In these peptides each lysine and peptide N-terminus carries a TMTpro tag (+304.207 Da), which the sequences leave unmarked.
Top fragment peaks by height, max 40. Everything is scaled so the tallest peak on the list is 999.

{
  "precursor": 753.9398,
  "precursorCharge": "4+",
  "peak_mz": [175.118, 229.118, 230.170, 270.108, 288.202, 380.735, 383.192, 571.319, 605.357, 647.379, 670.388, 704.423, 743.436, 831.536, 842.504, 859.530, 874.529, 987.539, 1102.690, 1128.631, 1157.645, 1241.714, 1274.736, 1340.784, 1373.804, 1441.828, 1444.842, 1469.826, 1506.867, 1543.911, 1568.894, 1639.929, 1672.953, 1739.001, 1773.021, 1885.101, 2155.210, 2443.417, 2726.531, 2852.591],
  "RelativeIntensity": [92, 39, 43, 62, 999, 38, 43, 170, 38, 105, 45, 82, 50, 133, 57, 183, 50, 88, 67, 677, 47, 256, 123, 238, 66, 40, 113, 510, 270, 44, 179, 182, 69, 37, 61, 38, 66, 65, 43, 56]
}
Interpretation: ARDIVPGDIVEVAVGDKVPADIR 50% or ARDIVPGDIVEVAVGDKVPADLR 50%
The sequence fits with Ile and with Leu.
Observed mass: 3011.730 Da
Explained peaks (top candidate): 175.118 (y1) | 229.118 (int DI) | 270.108 (int PGD) | 288.202 (y2) | 380.735 (b4^2) | 383.192 (int PGDI) | 571.319 (y5) | 605.357 (int GDK) | 647.379 (b3) | 670.388 (y6) | 704.423 (int VGDK) | 743.436 (b4-NH3) | 831.536 (a5) | 842.504 (b5-NH3) | 859.530 (b5) | 1102.690 (y7) | 1128.631 (b8) | 1241.714 (b9) | 1274.736 (y9) | 1340.784 (b10) | 1373.804 (y10) | 1441.828 (a11) | 1444.842 (y11) | 1469.826 (b11) | 1506.867 (precursor^2) | 1543.911 (y12) | 1568.894 (b12) | 1639.929 (b13) | 1672.953 (y13) | 1739.001 (b14) | 1885.101 (y15)

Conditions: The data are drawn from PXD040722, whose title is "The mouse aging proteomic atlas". Species sampled: Mus musculus. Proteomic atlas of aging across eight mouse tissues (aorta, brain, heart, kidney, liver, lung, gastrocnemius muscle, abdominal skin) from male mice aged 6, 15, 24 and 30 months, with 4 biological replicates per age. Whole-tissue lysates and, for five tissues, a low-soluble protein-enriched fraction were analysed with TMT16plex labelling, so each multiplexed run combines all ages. The digest was prepared with trypsin. Acquired on Orbitrap Fusion Lumos.